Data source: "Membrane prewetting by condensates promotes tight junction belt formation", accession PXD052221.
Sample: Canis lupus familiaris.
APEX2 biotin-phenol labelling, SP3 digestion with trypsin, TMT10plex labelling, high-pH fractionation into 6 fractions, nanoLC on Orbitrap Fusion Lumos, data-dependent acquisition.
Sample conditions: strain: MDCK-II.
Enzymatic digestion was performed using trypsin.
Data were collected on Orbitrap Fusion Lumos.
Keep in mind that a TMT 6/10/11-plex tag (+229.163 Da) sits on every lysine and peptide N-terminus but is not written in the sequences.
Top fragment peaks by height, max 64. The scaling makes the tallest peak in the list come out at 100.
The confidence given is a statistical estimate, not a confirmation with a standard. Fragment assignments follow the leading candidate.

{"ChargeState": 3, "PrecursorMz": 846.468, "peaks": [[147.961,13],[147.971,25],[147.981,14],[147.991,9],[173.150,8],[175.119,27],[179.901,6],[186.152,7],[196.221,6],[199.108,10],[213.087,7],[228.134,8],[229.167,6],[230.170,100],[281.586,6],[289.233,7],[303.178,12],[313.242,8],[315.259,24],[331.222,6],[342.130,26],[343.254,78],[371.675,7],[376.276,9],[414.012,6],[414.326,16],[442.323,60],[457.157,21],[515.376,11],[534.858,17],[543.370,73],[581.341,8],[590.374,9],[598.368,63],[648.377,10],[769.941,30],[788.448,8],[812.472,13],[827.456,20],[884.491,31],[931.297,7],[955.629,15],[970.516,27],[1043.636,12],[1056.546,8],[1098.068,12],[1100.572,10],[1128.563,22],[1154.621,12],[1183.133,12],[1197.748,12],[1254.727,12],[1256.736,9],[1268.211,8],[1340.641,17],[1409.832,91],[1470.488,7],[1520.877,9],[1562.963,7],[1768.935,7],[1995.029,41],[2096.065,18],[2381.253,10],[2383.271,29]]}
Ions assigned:
| m/z | ion |
|---|---|
| 175.119 | y1 +R |
| 303.178 | y2 +Q |
| 598.368 | y5 +PVV |
| 955.629 | y6 +K |
| 534.858 | y7²⁺ +L |
| 1197.748 | y8 +E |
| 1409.832 | y10 +PD |
| 769.941 | y11²⁺ +E |
| 827.456 | y12²⁺ +D |
| 1768.935 | y13 +D |
| 1995.029 | y15 +PE |
| 2096.065 | y16 +T |
| 1098.068 | y17²⁺ +V |
| 343.254 | b1 +L |
| 442.323 | b2 +V |
| 543.370 | b3 +T |
| 884.491 | b6 +PED |
| 1128.563 | b8 +DE |
| 1340.641 | b10 +PD |
| 970.516 | b13²⁺ +ELK |
| 581.341 | y5-NH3 |
| 590.374 | y8-H2O²⁺ |
| 648.377 | y9-NH3²⁺ |
| 1520.877 | y11-H2O |
| 315.259 | a1 |
| 414.326 | a2 |
| 515.376 | a3 |
| 1100.572 | a8 |
| 199.108 | internal TP |
| 213.087 | internal PD |
| 228.134 | internal VQ |
| 342.130 | internal PED |
| 457.157 | internal PEDD |
| 812.472 | internal PDELK |
| 230.170 | intact tag |
What it could be:
1) LVTPEDDEPDELKPVVQR, probability 99%
Mods: only the fixed ones; Molecular formula: C106[13C]8H187N25[15N]2O37; Bonds covered: 13 of 17; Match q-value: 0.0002; Source protein: Protein VAC14 homolog (VAC14, A0A8P0SP25); Residues: 334-351; Order not shown by the fragments: P4-E5, P9-D10, P14-V16